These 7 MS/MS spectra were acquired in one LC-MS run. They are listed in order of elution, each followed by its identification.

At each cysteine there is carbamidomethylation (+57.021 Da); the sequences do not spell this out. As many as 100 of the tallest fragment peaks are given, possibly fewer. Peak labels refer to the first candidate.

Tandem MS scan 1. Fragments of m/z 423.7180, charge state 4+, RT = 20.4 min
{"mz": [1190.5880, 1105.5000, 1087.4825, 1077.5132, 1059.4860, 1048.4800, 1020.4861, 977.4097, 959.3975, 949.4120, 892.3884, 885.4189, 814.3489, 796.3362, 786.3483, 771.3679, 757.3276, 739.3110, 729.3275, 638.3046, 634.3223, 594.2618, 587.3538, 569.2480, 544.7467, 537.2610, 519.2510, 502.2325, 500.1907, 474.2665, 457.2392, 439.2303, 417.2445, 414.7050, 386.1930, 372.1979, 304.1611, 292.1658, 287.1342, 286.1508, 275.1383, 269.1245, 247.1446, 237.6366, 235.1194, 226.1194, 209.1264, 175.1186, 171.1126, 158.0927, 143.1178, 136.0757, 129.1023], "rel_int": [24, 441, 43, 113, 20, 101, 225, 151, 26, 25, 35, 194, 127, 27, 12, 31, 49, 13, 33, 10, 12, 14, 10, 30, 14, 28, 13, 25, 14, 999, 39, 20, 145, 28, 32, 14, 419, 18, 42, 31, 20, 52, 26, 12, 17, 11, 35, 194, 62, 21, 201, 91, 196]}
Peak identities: 136.0757: imm. Y | 143.1178: int GL-CO | 158.0927: y1-NH3 | 171.1126: int GL | 175.1186: y1 | 209.1264: y3(2+) | 235.1194: int PH | 237.6366: y4(2+) | 275.1383: b2-NH3 | 286.1508: y2-H2O | 287.1342: y2-NH3 | 292.1658: b2 | 304.1611: y2 | 386.1930: b7(2+) | 414.7050: b8(2+) | 417.2445: y3 | 457.2392: y4-NH3 | 474.2665: y4 | 519.2510: b5-H2O | 537.2610: b5 | 544.7467: b11-NH3(2+) | 569.2480: int PHGGYG | 587.3538: y5 | 634.3223: b6 | 638.3046: b13(2+) | 771.3679: b7 | 885.4189: b9 | 1020.4861: a10 | 1048.4800: b10 | 1077.5132: a11 | 1087.4825: b11-H2O | 1105.5000: b11
Proposed sequence: KYGTSPHGGYGLGLER
How sure: secure, 99%

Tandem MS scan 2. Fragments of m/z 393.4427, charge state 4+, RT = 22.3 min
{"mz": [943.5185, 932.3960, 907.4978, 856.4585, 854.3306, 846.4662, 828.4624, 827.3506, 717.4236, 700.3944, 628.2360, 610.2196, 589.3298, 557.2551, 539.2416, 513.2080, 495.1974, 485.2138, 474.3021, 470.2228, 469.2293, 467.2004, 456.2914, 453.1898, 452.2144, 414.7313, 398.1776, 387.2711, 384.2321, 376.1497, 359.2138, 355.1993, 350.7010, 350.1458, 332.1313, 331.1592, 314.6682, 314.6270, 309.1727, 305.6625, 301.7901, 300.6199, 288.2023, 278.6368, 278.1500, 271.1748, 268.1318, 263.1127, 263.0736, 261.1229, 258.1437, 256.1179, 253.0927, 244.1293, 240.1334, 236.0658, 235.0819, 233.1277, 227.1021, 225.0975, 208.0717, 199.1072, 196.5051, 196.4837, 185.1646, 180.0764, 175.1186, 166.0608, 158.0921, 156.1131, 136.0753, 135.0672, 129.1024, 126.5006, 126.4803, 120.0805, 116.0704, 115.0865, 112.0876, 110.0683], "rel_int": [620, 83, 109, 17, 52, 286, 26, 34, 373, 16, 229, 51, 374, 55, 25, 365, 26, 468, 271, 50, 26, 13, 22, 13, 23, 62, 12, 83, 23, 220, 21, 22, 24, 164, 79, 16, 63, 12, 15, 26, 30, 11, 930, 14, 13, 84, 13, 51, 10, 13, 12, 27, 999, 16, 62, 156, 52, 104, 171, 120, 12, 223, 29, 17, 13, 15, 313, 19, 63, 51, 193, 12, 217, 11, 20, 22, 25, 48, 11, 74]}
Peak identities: 112.0876: imm. R-NH3 | 136.0753: imm. Y | 158.0921: y1-NH3 | 175.1186: y1 | 199.1072: int PE-CO | 225.0975: a2 | 227.1021: int PE | 233.1277: int PY-CO | 235.0819: b2-H2O | 240.1334: int EK-H2O | 244.1293: int KD | 253.0927: b2 | 258.1437: int EK | 261.1229: int PY | 271.1748: y2-NH3 | 288.2023: y2 | 331.1592: int KDS | 332.1313: b3-H2O | 350.1458: b3 | 350.7010: y6-NH3(2+) | 355.1993: int PEK | 359.2138: y6(2+) | 376.1497: int PYD | 387.2711: y3 | 414.7313: y7-H2O(2+) | 456.2914: y4-H2O | 470.2228: int DPEK | 474.3021: y4 | 485.2138: a4 | 495.1974: b4-H2O | 513.2080: b4 | 557.2551: int PEKDS | 589.3298: y5 | 610.2196: b5-H2O | 628.2360: b5 | 700.3944: y6-NH3 | 717.4236: y6 | 828.4624: y7-H2O | 846.4662: y7 | 854.3306: b7 | 943.5185: y8
Proposed sequence: DHPYDPEKDSVLR
How sure: secure, 98%

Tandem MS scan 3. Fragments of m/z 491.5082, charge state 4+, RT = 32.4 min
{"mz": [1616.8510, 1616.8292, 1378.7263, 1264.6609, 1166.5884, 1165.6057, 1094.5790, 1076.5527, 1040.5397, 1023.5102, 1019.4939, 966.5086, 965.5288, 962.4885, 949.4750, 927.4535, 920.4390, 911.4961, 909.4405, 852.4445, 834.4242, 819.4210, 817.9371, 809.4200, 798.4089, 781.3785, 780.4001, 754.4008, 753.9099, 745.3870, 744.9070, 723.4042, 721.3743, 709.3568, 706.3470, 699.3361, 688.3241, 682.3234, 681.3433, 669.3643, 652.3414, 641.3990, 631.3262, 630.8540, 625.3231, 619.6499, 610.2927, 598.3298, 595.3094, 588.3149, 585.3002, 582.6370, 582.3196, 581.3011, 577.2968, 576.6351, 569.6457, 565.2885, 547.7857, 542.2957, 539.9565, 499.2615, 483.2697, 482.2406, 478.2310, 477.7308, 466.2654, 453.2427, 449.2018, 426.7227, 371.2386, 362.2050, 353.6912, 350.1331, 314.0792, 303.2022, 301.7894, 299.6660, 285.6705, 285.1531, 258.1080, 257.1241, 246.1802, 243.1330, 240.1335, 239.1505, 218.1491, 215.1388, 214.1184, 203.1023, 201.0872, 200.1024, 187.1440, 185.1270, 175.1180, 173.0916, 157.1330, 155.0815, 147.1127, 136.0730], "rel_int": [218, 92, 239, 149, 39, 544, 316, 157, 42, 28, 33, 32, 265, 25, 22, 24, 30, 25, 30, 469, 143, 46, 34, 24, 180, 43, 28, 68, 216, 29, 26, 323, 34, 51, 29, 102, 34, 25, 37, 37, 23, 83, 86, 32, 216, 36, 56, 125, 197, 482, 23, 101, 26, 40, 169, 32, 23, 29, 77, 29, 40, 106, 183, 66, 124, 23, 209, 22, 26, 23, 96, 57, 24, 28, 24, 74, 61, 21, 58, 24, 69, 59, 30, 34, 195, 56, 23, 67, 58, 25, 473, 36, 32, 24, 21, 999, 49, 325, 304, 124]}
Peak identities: 136.0730: imm. Y | 147.1127: y1 | 173.0916: a2 | 200.1024: int AQ | 201.0872: b2 | 214.1184: int NV | 215.1388: int EL-CO | 243.1330: int EL | 246.1802: y2 | 257.1241: int GAQ | 258.1080: b3 | 285.1531: int NVA | 303.2022: y3 | 350.1331: int EYG | 353.6912: y6-NH3(2+) | 362.2050: y6(2+) | 426.7227: y7(2+) | 449.2018: int EYGV | 466.2654: y4 | 478.2310: int KEYG | 483.2697: y8(2+) | 547.7857: y9(2+) | 577.2968: y5-H2O | 585.3002: b6 | 588.3149: y16(3+) | 595.3094: y5 | 631.3262: y17(3+) | 682.3234: b7-NH3 | 699.3361: b7 | 723.4042: y6 | 744.9070: y13-H2O(2+) | 745.3870: y13-NH3(2+) | 753.9099: y13(2+) | 780.4001: b8-H2O | 781.3785: b8-NH3 | 798.4089: b8 | 809.4200: y14-NH3(2+) | 817.9371: y14(2+) | 834.4242: y7-H2O | 852.4445: y7 | 965.5288: y8 | 1076.5527: y9-H2O | 1094.5790: y9 | 1165.6057: y10 | 1264.6609: y11 | 1378.7263: y12 | 1616.8510: y14-H2O
Proposed sequence: AEGAQKNVAELEKEYGVK
How sure: secure, 99%

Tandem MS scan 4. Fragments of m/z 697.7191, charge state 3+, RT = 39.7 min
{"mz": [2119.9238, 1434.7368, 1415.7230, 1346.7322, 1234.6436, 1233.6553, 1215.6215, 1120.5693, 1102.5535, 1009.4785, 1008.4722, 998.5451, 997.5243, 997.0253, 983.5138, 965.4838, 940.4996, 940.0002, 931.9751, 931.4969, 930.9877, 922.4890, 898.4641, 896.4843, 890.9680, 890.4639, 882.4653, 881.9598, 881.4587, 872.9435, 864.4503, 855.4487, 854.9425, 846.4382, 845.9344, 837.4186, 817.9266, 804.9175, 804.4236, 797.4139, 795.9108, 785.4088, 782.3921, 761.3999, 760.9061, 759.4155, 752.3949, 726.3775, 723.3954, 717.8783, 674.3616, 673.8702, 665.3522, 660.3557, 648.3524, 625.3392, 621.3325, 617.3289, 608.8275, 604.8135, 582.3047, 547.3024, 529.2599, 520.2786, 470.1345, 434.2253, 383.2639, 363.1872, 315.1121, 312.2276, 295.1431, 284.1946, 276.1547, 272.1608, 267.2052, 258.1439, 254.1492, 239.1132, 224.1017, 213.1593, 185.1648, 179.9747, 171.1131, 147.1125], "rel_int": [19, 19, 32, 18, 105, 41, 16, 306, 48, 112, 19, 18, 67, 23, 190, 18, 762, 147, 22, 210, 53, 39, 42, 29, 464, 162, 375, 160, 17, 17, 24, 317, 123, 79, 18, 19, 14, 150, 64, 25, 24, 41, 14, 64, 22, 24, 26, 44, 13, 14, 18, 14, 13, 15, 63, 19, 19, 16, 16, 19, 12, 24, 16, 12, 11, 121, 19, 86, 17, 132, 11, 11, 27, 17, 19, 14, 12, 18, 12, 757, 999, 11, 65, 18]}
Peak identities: 147.1125: y1 | 171.1131: int VA | 185.1648: a2 | 213.1593: b2 | 239.1132: int HT | 254.1492: int VAT-H2O | 258.1439: y2-H2O | 272.1608: int VAT | 276.1547: y2 | 284.1946: int IVA | 312.2276: b3 | 363.1872: y3 | 383.2639: b4 | 434.2253: y4 | 547.3024: y5 | 617.3289: y11(2+) | 648.3524: y6 | 665.3522: y12-NH3(2+) | 673.8702: y12(2+) | 752.3949: y14-NH3(2+) | 760.9061: y14(2+) | 785.4088: y7 | 795.9108: y15-NH3(2+) | 804.4236: y15(2+) | 845.9344: y16-H2O(2+) | 846.4382: y16-NH3(2+) | 854.9425: y16(2+) | 864.4503: y8-H2O | 881.4587: y17-H2O(2+) | 881.9598: y17-NH3(2+) | 882.4653: y8 | 890.4639: y17(2+) | 930.9877: y18-H2O(2+) | 931.4969: y18-NH3(2+) | 940.0002: y18(2+) | 983.5138: y9 | 1102.5535: y10-H2O | 1120.5693: y10 | 1233.6553: y11 | 1346.7322: y12
Proposed sequence: VIVATSSSLLHTPHTLASEK
How sure: secure, 99%

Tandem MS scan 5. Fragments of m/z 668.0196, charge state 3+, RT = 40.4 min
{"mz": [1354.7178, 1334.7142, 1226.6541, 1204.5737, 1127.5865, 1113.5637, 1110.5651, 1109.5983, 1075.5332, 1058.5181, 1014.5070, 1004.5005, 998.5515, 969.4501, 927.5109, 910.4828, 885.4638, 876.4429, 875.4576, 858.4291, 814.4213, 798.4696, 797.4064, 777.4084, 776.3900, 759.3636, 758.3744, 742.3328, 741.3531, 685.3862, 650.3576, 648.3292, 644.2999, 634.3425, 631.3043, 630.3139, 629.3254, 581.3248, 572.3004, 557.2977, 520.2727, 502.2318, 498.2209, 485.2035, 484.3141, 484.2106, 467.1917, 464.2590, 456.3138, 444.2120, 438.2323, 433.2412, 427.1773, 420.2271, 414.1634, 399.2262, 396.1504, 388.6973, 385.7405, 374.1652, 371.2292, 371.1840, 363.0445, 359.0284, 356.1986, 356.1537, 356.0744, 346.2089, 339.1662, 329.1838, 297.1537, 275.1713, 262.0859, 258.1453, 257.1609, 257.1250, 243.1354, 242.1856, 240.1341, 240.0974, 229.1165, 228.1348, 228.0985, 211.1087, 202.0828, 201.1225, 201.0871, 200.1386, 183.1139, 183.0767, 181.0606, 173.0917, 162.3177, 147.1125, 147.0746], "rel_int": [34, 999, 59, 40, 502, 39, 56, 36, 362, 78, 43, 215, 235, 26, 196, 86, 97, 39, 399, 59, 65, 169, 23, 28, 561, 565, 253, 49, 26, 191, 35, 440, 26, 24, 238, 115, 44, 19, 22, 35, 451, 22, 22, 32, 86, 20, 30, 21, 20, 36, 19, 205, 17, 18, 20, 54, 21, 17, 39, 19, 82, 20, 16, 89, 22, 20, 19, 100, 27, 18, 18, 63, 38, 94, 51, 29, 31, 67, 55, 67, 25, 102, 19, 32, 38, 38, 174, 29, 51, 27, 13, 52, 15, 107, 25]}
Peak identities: 147.1125: y1 | 173.0917: int EA-CO | 183.0767: int EA-H2O | 183.1139: int IS-H2O | 200.1386: int NL-CO | 201.0871: int EA | 201.1225: int IS | 202.0828: int SN | 211.1087: int EV-H2O | 228.1348: int NL | 229.1165: int EV | 242.1856: b2 | 243.1354: int EI | 257.1250: int QQ | 257.1609: y2-H2O | 258.1453: y2-NH3 | 275.1713: y2 | 329.1838: y3-NH3 | 346.2089: y3 | 371.2292: b3 | 374.1652: int QSSA | 388.6973: y7(2+) | 433.2412: y4 | 438.2323: y8(2+) | 456.3138: a4 | 464.2590: b8(2+) | 484.3141: b4 | 520.2727: y5 | 630.3139: y6-H2O | 631.3043: y6-NH3 | 648.3292: y6 | 685.3862: b6 | 758.3744: y7-H2O | 759.3636: y7-NH3 | 776.3900: y7 | 798.4696: b7 | 858.4291: y8-NH3 | 875.4576: y8 | 910.4828: b8-NH3 | 927.5109: b8 | 998.5515: b9 | 1004.5005: y9 | 1058.5181: y10-NH3 | 1075.5332: y10 | 1110.5651: b10-NH3 | 1127.5865: b10 | 1204.5737: y11 | 1226.6541: b11 | 1354.7178: b12
Proposed sequence: LKEISNLEAEVQQSSAQK
How sure: secure, 99%

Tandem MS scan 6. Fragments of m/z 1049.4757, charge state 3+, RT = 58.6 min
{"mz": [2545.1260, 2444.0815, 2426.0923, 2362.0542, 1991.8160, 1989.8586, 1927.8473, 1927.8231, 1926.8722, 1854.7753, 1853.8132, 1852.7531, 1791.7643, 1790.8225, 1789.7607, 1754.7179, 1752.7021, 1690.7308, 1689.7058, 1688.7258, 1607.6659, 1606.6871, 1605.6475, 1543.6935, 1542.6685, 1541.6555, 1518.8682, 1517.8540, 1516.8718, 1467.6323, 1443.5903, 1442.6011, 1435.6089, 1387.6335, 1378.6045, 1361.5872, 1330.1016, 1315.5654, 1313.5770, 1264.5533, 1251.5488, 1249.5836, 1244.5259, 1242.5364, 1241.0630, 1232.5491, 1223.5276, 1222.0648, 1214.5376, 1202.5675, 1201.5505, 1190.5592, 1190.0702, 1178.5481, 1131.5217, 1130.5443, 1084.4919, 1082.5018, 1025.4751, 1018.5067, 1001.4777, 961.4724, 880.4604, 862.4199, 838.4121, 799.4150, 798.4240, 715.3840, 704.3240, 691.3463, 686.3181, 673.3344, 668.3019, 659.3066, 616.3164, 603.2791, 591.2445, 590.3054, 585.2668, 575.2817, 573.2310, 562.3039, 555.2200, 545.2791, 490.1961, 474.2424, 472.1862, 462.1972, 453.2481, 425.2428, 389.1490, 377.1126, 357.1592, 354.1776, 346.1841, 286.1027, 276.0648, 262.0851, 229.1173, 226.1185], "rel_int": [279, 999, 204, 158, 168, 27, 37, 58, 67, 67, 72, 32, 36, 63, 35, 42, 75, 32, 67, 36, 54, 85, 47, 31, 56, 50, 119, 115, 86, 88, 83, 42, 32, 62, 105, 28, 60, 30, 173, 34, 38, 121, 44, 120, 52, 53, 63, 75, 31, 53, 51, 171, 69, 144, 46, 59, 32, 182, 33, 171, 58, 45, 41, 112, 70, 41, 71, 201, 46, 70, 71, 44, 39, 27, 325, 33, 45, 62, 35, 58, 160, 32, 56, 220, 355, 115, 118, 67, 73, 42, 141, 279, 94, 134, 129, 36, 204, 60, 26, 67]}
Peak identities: 346.1841: y3 | 354.1776: int PQQ | 357.1592: b3-H2O | 377.1126: int TCD | 389.1490: int CDL | 453.2481: int PQQV | 472.1862: b4-H2O | 474.2424: y4 | 490.1961: b4 | 545.2791: y5 | 575.2817: a5 | 585.2668: b5-H2O | 590.3054: int PQQVH | 603.2791: b5 | 616.3164: y6 | 686.3181: b6-H2O | 704.3240: b6 | 715.3840: y7 | 798.4240: y8-CH4SO | 862.4199: y8 | 1018.5067: y10-CH4SO | 1025.4751: y9 | 1082.5018: y10 | 1222.0648: y21(2+) | 1242.5364: y11 | 1313.5770: y12 | 1442.6011: y13 | 1853.8132: y16 | 2426.0923: y21-NH3
Proposed sequence: ITCDLTPQQVHTFYEACGYM(ox)VAAQGNR
How sure: secure, 99%

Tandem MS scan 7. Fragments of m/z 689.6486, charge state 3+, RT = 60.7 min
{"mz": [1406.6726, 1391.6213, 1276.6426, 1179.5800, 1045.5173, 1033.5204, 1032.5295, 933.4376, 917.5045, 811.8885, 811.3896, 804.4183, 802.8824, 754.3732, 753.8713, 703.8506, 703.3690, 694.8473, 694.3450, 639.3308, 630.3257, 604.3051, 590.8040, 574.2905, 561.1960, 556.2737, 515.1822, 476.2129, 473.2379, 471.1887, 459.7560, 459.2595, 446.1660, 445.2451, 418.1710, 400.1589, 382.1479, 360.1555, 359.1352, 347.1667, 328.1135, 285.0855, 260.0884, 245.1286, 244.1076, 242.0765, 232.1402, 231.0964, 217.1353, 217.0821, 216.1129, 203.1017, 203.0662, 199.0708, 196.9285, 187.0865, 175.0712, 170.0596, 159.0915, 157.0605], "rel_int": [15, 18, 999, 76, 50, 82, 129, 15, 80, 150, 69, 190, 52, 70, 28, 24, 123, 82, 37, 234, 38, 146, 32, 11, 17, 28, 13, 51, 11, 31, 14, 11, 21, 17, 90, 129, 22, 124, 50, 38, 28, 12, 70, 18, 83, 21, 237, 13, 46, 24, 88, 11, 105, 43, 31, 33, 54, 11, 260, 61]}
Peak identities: 159.0915: imm. W | 175.0712: a2 | 199.0708: int DT-H2O | 203.0662: b2 | 203.1017: int TE-CO | 216.1129: int GW-CO | 217.0821: int DT | 217.1353: int PF-CO | 231.0964: int TE | 232.1402: y2 | 242.0765: b3-H2O | 244.1076: int GW | 245.1286: int PF | 260.0884: b3 | 347.1667: y3 | 359.1352: int DGW | 360.1555: int PFD | 418.1710: a4 | 446.1660: b4 | 459.2595: y8(2+) | 473.2379: int PFDL | 476.2129: y4 | 561.1960: b5 | 574.2905: int PFDLT | 604.3051: y5 | 630.3257: y11-NH3(2+) | 694.3450: y12-H2O(2+) | 694.8473: y12-NH3(2+) | 703.3690: y6 | 753.8713: y13(2+) | 802.8824: y14-NH3(2+) | 804.4183: y7 | 811.3896: y14(2+) | 917.5045: y8 | 1032.5295: y9 | 1276.6426: y11
Proposed sequence: SDGWDTEPFDLTVKEDGR
How sure: secure, 99%

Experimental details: The sample was prepared from Sordaria macrospora. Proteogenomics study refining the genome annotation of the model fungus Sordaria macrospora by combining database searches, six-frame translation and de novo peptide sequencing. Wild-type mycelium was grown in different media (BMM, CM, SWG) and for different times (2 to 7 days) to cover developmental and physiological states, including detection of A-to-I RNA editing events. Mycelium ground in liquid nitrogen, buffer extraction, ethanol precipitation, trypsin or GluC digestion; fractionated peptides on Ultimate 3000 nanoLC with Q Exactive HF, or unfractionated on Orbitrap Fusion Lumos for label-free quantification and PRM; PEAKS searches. Recorded for this sample: strain: R19027 (wild type); genotype: wild type; genome: PRJNA391581; material: mycelium; time: 7 days; medium: BMM liquid medium; method: trypsin digestion, pH 8. Protein digestion was performed with trypsin.